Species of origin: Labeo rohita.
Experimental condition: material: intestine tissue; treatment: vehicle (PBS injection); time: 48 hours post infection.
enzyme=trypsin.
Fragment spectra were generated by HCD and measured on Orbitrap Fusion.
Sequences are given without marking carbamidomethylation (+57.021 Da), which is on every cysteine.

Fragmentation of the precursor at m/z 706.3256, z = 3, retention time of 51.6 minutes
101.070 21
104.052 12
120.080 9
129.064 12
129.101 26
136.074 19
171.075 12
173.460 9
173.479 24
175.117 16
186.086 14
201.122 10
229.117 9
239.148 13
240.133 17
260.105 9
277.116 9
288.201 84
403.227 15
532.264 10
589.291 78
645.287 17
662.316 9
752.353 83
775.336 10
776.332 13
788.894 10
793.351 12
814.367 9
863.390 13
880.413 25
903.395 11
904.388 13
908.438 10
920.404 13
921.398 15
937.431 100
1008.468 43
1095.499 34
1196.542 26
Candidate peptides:
1. QKFEEMQTSAGQYGEDLR	confident, 99%
Chemical formula: C89H137N25O33S
Share of listed intensity explained: 87%
Source protein: Keratin, type II cytoskeletal 8 (H4Q32_012268, A0ABQ8MPB2)
Protein's organism: Labeo rohita
Peak assignments: 175.117 (y(1)); 288.201 (y(2)); 403.227 (y(3)); 532.264 (y(4)); 589.291 (y(5)); 752.353 (y(6)); 880.413 (y(7)); 937.431 (y(8)); 1008.468 (y(9)); 1095.499 (y(10)); 1196.542 (y(11)); 662.316 (b(5)); 793.351 (b(6)); 921.398 (b(7)); 863.390 (y(7)-17); 920.404 (y(8)-17); 239.148 (b(2)-18); 240.133 (b(2)-17); 120.080 (b(2)-18^2); 645.287 (b(5)-17); 775.336 (b(6)-18); 903.395 (b(7)-18); 904.388 (b(7)-17); 101.070 (a(1)); 129.064 (int AG); 186.086 (int GQ); 201.122 (int DL-28); 229.117 (int DL); 260.105 (int MQ); 277.116 (int FE); 104.052 (imm M); 136.074 (imm Y)